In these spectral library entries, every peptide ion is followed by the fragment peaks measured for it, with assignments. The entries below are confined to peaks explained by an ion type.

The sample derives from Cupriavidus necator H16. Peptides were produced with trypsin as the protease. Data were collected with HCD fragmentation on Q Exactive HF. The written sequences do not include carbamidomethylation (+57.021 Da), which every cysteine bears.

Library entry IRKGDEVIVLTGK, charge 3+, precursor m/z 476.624
102.055 (39) [immonium E],
129.102 (235) [y1-H2O+],
130.086 (96) [y1-NH3+],
147.113 (185) [y1+],
185.165 (279) [internal VI-CO],
186.124 (91) [y2-H2O+],
201.123 (33) [y4-NH3++],
204.135 (410) [y2+],
213.160 (223) [internal VI],
215.139 (41) [internal LT],
253.166 (63) [b2-NH3+],
270.192 (76) [b2+],
285.672 (281) [b5++],
287.172 (51) [y3-H2O+],
305.182 (658) [y3+],
315.713 (62) [y6++],
326.244 (39) [internal IVL],
341.188 (114) [b6-H2O++],
350.193 (197) [b6++],
390.722 (97) [b7-H2O++],
399.727 (472) [b7++],
400.256 (60) [y4-H2O+],
418.266 (646) [y4+],
456.270 (227) [b8++],
470.621 (96) [prec-H2O+++],
499.324 (62) [y5-H2O+],
505.804 (104) [b9++],
517.335 (1000) [y5+],
552.325 (34) [b5-H2O+],
570.336 (172) [b5+],
630.419 (757) [y6+],
671.383 (34) [a6+],
681.367 (66) [b6-H2O+],
699.378 (488) [b6+],
729.487 (99) [y7+],
770.453 (151) [a7+],
798.447 (603) [b7+],
858.530 (40) [y8+],
883.534 (44) [a8+],
911.530 (187) [b8+],
1010.598 (70) [b9+]
Estimated confidence: very high

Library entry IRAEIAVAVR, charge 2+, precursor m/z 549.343
84.045 (110) [immonium E-H2O],
86.097 (1000) [immonium L/I],
102.055 (81) [immonium E],
112.087 (67) [immonium R-NH3],
143.118 (64) [internal AV-CO],
157.133 (67) [internal IA-CO],
158.092 (88) [y1-NH3+],
171.113 (94) [internal AV],
175.119 (788) [y1+],
185.129 (64) [internal IA],
253.166 (322) [b2-NH3+],
257.161 (67) [y2-NH3+],
270.193 (106) [b2+],
328.198 (71) [y3-NH3+],
470.273 (96) [b4+],
484.288 (69) [y9-NH3++],
515.331 (112) [y5+],
540.337 (89) [prec-H2O++],
540.832 (201) [prec-NH3++],
628.414 (151) [y6+],
654.394 (77) [b6+],
753.462 (130) [b7+],
757.455 (79) [y7+],
824.499 (237) [b8+],
828.495 (342) [y8+],
895.576 (122) [a9+],
923.568 (174) [b9+]
Estimated confidence: very high

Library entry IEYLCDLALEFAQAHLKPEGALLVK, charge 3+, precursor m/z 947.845
215.139 (388) [a2+],
243.134 (1000) [b2+],
246.181 (88) [y2+],
249.160 (199) [internal YL-CO],
265.118 (48) [internal EY-CO],
274.122 (46) [internal LC],
276.065 (84) [internal CD],
277.155 (119) [internal YL],
293.113 (68) [internal EY],
300.155 (63) [internal DLA],
355.161 (84) [internal PEGA],
359.265 (73) [y3+],
389.149 (141) [internal LCD],
406.197 (672) [b3+],
437.185 (58) [internal YLC],
460.187 (83) [internal CDLA],
472.349 (46) [y4+],
491.287 (75) [a4+],
519.282 (79) [b4+],
552.213 (95) [internal YLCD],
600.407 (58) [y6+],
702.423 (44) [y13++],
737.939 (93) [y14++],
794.339 (90) [b6+],
811.476 (190) [y15++],
826.504 (362) [y8+],
867.479 (50) [y16-NH3++],
875.996 (276) [y16++],
932.539 (451) [y17++],
954.599 (184) [y9+],
968.057 (482) [y18++],
968.559 (686) [y18++ isotope],
978.459 (51) [b8+],
1024.603 (247) [y19++],
1067.684 (104) [y10+],
1082.114 (399) [y20++],
1153.624 (88) [y21-NH3++],
1162.129 (747) [y21++],
1204.744 (147) [y11+],
1218.673 (291) [y22++],
1275.788 (99) [y12+],
1300.204 (275) [y23++],
1364.727 (52) [y24++],
1403.839 (51) [y13+],
1474.879 (84) [y14+],
1621.948 (78) [y15+],
1750.992 (62) [y16+]
Estimated confidence: very high